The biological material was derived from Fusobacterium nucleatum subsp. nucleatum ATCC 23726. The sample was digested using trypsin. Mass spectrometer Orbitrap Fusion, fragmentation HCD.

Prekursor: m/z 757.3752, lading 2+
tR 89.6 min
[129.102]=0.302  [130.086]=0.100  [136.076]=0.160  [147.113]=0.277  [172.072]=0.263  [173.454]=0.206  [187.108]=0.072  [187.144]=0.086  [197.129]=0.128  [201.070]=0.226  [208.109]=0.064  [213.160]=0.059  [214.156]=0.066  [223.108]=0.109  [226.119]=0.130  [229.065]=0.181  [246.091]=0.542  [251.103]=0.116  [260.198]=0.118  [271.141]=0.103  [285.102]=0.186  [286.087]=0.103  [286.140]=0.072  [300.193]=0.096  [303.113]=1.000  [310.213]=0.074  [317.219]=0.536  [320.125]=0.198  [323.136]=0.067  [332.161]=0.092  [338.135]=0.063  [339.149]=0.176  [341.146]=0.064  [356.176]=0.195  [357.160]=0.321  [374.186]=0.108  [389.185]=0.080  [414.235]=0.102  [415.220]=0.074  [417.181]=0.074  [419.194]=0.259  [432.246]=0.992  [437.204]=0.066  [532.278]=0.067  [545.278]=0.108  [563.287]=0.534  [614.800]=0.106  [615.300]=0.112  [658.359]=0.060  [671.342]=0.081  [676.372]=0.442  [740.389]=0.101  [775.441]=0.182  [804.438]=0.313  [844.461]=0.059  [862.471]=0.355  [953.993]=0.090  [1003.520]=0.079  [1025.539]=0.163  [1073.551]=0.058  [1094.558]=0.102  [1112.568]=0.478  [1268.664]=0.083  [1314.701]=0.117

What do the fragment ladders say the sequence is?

Precursor at m/z 757.3752 and 2+, hence neutral mass 1512.736 Da.

y series (read from the C-terminus; start 19.018, water plus a proton):
y1 147.113: +128.095 = K
y2 260.198: +113.085 = L/I
y3 317.219: +57.021 = G
y4 432.246: +115.027 = maybe D
y5 563.287: +131.041 = M
y6 676.372: +113.085 = L/I
y7 775.441: +99.069 = V
y8 862.471: +87.030 = S
y9 1025.539: +163.068 = Y
y10 1112.568: +87.029 = S
y 1268.664: +156.096 = perhaps R, or G + V (order unknown)
End of the y ladder to MH+: 245.08 = perhaps M + N (order unknown)

Series: b; read from: N-terminus; start: a proton (1.007):
b2 246.091: +245.084 = perhaps M + N (order unknown)
b3 303.113: +57.022 = G

Between the cleavages of b 303.113 and y 1112.568, by the precursor mass: 99.07 = V

Putting the steps together: (245.084 Da)GVSYSVLM(115.027 Da)GLK. This is not a full sequence. L stands for leucine or isoleucine, which have the same mass.

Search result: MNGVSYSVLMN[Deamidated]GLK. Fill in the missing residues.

Gap 245.084 -> MN (245.083)
Gap 115.027 -> N[Deamidated] (115.027)
The whole peptide comes to 1512.732 Da, against 1512.736 measured.

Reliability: 99%
Peak labels:
| m/z | ion |
|---|---|
| 303.113 | b_3 |
| 432.246 | y_4 |
| 246.091 | b_2 |
| 317.219 | y_3 |
| 563.287 | y_5 |
| 1112.568 | y_10 |
| 676.372 | y_6 |
| 862.471 | y_8 |
| 129.102 | y_1-H2O |
| 147.113 | y_1 |
| 172.072 | int NG |
| 320.125 | int SYS-H2O |
| 285.102 | b_3-H2O |
| 775.441 | y_7 |
| 229.065 | b_2-NH3 |
| 1025.539 | y_9 |
| 136.076 | Imm-Y |
| 260.198 | y_2 |
| 251.103 | int SY |
| 223.108 | int SY-CO |
| 271.141 | int NGV |
| 286.087 | b_3-NH3 |
| 414.235 | y_4-H2O |
| 1094.558 | y_10-H2O |
| 130.086 | y_1-NH3 |
| 300.193 | y_3-NH3 |
| 1268.664 | y_12 |
| 415.220 | y_4-NH3 |
| 417.181 | int LMN[Deamidated]G |
| 286.140 | int N[Deamidated]GL |
| 187.108 | int VS |
| 437.204 | int VSYS |
| 338.135 | int SYS |
| 213.160 | int VL |
| 844.461 | y_8-H2O |